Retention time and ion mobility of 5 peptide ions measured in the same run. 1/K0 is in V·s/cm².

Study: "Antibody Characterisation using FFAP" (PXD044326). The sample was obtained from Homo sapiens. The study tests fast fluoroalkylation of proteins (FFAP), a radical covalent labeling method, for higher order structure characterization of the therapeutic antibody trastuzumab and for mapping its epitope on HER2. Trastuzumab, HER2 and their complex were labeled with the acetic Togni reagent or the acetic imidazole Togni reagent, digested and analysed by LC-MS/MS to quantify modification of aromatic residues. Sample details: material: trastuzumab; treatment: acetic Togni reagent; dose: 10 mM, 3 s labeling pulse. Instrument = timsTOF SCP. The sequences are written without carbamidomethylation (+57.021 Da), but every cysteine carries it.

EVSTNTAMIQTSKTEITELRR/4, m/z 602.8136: 30.2 min, 1/K0 0.870
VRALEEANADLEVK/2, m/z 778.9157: 26.0 min, 1/K0 1.063
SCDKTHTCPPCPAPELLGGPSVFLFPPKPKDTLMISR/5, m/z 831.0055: 41.2 min, 1/K0 1.058
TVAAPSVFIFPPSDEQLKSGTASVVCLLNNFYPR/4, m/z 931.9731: 51.5 min, 1/K0 1.074
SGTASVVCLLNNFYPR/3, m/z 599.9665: 44.2 min, 1/K0 0.836